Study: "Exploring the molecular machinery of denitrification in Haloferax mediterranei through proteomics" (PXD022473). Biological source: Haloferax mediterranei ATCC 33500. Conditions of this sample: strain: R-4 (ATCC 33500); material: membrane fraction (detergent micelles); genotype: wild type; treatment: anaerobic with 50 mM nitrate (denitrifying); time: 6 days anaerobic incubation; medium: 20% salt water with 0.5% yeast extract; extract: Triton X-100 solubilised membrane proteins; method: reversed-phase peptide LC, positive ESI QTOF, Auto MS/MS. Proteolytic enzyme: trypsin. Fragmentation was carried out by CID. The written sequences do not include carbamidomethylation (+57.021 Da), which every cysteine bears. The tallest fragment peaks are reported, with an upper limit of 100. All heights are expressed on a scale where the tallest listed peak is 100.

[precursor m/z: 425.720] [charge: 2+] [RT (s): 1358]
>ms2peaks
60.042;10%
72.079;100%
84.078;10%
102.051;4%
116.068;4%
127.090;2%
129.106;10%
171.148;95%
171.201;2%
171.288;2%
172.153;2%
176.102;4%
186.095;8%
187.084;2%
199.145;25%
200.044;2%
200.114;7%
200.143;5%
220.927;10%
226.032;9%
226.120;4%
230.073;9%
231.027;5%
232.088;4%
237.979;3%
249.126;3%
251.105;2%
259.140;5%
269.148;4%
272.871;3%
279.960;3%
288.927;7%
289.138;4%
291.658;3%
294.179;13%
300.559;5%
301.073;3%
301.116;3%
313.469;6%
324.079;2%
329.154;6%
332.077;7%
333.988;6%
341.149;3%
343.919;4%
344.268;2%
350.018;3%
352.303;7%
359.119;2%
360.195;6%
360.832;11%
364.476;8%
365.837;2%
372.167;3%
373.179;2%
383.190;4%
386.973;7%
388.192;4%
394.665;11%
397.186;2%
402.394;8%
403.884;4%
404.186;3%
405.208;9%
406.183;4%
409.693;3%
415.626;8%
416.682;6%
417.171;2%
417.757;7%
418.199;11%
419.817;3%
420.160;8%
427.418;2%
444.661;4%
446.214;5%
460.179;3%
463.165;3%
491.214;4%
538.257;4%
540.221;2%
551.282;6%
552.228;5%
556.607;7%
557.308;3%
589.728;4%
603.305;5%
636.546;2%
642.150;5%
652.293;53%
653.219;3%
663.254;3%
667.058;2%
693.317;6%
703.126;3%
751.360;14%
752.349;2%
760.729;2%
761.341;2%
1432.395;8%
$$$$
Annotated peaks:
m/z 72.079: immonium V
m/z 171.148: a2
m/z 172.153: a2 iso1
m/z 199.145: b2
m/z 294.179: y2
m/z 359.119: int(NDE)
m/z 405.208: y3-H2O
m/z 538.257: y4
m/z 540.221: b5-NH3
m/z 652.293: y5
m/z 751.360: y6
Putative peptide: VVNDEFK [0.90]
Formula: C38H59N9O13
Monoisotopic mass: 849.4232 Da
Cleavages seen: 4 of 6
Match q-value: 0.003
Protein: ABC transporter (HFX_1477, I3R4M5)
Measured neutral mass: 849.425 Da
Peptide ends: one end was not made by the enzyme
Order not fixed by the main ion series: D4-E5, F6-K7